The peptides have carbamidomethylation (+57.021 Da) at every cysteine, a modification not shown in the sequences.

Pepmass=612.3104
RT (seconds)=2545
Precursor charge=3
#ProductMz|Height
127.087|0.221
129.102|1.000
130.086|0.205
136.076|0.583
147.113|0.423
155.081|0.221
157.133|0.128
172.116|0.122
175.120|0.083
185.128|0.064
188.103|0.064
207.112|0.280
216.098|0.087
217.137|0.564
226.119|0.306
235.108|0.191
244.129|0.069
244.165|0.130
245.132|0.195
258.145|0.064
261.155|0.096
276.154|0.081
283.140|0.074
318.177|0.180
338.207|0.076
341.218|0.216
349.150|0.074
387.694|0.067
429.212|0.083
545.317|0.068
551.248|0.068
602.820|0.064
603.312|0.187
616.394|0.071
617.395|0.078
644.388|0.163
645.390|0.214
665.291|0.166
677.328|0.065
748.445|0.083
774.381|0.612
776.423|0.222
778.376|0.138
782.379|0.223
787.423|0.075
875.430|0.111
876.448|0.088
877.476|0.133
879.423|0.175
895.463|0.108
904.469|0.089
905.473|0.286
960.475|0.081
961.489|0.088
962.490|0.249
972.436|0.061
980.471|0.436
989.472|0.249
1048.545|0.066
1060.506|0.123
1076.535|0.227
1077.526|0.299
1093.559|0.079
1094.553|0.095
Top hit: GPALMYNKDYVQNPPK, probability 75%
Peak identities: 127.087 is a_2, 129.102 is y_1-H2O, 130.086 is y_1-NH3, 136.076 is immonium Y, 147.113 is y_1, 155.081 is b_2, 226.119 is b_3, 244.165 is y_2, 341.218 is y_3, 960.475 is y_8

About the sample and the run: Organism: Fervidobacterium pennivorans DSM 9078. Sample conditions: strain: DSM 9078; genome: CP003260. The peptides come from proteins digested with trypsin. The measurements were made on Orbitrap Exploris 480.